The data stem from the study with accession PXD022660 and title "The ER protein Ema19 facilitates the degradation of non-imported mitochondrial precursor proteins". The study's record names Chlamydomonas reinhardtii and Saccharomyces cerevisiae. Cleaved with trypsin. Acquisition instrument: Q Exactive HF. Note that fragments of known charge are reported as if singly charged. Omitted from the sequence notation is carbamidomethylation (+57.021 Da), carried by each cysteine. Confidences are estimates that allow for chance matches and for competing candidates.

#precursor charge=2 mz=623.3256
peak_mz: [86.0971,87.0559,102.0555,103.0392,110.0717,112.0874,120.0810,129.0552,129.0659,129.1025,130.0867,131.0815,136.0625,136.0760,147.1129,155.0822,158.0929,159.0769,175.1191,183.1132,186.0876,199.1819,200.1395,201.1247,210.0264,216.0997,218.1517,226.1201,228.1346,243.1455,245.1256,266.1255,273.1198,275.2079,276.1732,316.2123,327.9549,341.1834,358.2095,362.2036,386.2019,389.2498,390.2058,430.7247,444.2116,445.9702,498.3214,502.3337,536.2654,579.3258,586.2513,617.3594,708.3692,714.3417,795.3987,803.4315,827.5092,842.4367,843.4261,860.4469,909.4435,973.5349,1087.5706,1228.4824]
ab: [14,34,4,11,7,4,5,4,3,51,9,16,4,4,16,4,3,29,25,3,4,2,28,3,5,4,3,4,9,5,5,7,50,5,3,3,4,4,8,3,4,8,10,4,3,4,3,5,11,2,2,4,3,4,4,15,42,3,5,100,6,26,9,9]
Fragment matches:
y1 +K 147.1129
y2 +K 275.2079
y3 +N 389.2498
y4 +L 502.3337
y5 +D 617.3594
y7 +GE 803.4315
y8 +G 860.4469
y8++ 430.7247
y9 +I 973.5349
y10 +N 1087.5706
b2 +SA 159.0769
b3 +N 273.1198
b4 +I 386.2019
y1-H2O 129.1025
y1-NH3 130.0867
y8-H2O 842.4367
y8-NH3 843.4261
a2 131.0815
a3 245.1256
a4 358.2095
int. AN-CO 158.0929
int. AN 186.0876
int. NI-CO 200.1395
int. NI 228.1346
int. NK 243.1455
Imm-L/I 86.0971
Imm-N 87.0559
Imm-E 102.0555
Call: SANIGGEDLNKK
How sure: secure
Modifications: none
Formula: C51H88N16O20
Intensity explained: 68%
Bonds covered: 9 of 11
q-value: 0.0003
From protein: Nucleolar protein NET1 (NET1, P47035)
Taxon: Saccharomyces cerevisiae